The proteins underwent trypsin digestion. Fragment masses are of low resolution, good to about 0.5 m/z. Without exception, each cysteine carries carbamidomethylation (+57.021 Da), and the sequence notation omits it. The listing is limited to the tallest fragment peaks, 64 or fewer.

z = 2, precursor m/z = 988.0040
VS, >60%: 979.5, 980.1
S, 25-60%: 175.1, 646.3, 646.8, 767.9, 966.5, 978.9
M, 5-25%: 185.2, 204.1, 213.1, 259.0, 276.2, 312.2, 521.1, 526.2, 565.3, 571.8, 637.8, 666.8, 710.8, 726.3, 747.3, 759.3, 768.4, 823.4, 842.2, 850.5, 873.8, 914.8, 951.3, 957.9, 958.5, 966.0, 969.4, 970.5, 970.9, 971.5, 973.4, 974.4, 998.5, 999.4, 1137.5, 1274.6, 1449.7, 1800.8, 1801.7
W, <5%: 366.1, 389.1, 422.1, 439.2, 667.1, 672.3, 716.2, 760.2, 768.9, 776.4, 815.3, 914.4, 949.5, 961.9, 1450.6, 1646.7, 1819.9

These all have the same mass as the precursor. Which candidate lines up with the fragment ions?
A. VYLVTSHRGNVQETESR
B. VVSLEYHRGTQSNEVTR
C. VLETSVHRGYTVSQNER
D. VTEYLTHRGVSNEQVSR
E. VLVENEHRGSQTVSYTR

Choose E, VLVENEHRGSQTVSYTR.

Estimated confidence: 0.99
Peaks accounted for: 175.1 is y1, 276.2 is y2, 439.2 is y3, 526.2 is y4, 726.3 is y6, 998.5 is y9, 646.3 is y11 2+, 710.8 is y12 2+, 767.9 is y13 2+, 213.1 is b2, 312.2 is b3, 1449.7 is b13, 1800.8 is b16, 259.0 is y2-NH3, 422.1 is y3-NH3, 1137.5 is y10-NH3, 1274.6 is y11-NH3, 1646.7 is y14-NH3, 823.4 is y14-H2O 2+, 185.2 is a2, 949.5 is a8, 978.9 is p-H2O 2+, 999.4 is y9 M+1, 1450.6 is b13 M+1, 1801.7 is b16 M+1